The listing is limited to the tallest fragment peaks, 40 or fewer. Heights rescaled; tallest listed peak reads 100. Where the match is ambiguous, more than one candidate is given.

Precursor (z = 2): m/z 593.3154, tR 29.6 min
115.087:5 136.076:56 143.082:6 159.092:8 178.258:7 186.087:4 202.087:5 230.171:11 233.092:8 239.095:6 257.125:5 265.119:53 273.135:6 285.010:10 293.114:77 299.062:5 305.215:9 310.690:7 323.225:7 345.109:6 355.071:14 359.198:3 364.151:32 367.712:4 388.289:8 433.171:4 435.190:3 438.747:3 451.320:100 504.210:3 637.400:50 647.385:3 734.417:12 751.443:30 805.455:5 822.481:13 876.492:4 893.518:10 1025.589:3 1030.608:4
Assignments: 451.320 y1 +K(+304.21), 637.400 y2 +W, 751.443 y3 +N, 822.481 y4 +A, 893.518 y5 +A, 293.114 b2 +YE, 364.151 b3 +A, 435.190 b4 +A, 734.417 y3-17, 805.455 y4-17, 876.492 y5-17, 438.747 y5-17^2, 265.119 a2, 115.087 internal AA-28, 143.082 internal AA, 186.087 internal AN, 257.125 internal AAN, 136.076 imm(Y), 159.092 imm(W), 305.215 whole tag
Candidate sequences: {"YEAANWK(+304.21)": "almost certain"}
Modified residues: a TMTpro tag on K7; Molecular formula: C49[13C]7H81N11[15N]2O15; Calculated monoisotopic mass: 1184.6151 Da; Matched intensity: 79%; Cleavages seen: 5 of 6; From protein: Proteasome subunit alpha type-6 (Psma6, Q9QUM9); Observed mass: 1184.616 Da; Order taken from the database: Y1-E2

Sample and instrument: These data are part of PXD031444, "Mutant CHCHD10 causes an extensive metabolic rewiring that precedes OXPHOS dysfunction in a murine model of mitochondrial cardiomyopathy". organism=Mus musculus. Recorded for this sample: material: heart. The proteins underwent trypsin digestion. The measurements used Orbitrap Fusion Lumos as the mass spectrometer and HCD for fragmentation.